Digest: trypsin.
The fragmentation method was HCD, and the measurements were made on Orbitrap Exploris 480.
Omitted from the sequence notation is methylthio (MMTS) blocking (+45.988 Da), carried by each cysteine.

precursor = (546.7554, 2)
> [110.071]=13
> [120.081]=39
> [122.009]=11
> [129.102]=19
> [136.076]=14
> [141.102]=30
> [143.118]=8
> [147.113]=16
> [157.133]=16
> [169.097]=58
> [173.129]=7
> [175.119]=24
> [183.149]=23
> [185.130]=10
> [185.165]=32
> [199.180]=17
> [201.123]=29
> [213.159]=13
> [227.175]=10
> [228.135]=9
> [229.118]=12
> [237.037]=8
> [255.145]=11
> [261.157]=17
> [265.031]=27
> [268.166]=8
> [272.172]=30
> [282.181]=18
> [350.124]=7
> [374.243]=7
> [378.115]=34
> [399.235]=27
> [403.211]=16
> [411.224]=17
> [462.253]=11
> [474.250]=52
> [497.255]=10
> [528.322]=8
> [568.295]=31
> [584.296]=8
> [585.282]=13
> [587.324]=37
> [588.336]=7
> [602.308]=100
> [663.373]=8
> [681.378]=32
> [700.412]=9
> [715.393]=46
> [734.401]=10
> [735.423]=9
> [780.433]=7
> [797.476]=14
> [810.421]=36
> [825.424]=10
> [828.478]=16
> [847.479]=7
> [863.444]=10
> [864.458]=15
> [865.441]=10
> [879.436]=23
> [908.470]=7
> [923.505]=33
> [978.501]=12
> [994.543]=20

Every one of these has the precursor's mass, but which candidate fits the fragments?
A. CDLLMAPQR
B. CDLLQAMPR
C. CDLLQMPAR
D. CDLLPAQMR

B - CDLLQAMPR. Matches (b and y ions) = 6 for A, 9 for B, 7 for C and 6 for D.

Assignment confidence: 99%
Peak identities:
  175.119 y1+
  272.172 y2+
  403.211 y3+
  474.250 y4+
  602.308 y5+
  715.393 y6+
  828.478 y7+
  265.031 b2+
  378.115 b3+
  255.145 y2-NH3+
  229.118 y4-NH3++
  585.282 y5-NH3+
  122.009 a1+
  237.037 a2+
  350.124 a3+